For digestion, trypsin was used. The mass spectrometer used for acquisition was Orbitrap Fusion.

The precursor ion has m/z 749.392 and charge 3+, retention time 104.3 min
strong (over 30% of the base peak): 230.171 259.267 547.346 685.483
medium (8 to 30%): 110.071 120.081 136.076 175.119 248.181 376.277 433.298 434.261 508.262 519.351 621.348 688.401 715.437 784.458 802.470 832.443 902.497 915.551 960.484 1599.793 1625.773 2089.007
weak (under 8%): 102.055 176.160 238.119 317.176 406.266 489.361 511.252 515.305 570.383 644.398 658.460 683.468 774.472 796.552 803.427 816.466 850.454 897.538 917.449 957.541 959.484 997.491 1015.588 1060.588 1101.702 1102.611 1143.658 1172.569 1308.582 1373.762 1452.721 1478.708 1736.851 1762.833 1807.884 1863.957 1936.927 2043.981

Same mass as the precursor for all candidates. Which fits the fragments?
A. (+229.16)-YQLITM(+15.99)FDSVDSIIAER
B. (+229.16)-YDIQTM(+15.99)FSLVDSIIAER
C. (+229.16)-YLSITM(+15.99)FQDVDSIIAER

The peptide is (+229.16)-YDIQTM(+15.99)FSLVDSIIAER (B). b and y ions with a match: 4 for A, 10 for B and 4 for C.

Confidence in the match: confident
Identified fragments: 102.055 [imm(E)], 120.081 [imm(F)], 136.076 [imm(Y)], 175.119 [y1], 230.171 [whole tag], 508.262 [b2], 621.348 [b3], 688.401 [y6], 803.427 [y7], 832.443 [b5-H2O], 850.454 [b5], 902.497 [y8], 997.491 [b6], 1015.588 [y9], 1102.611 [y10]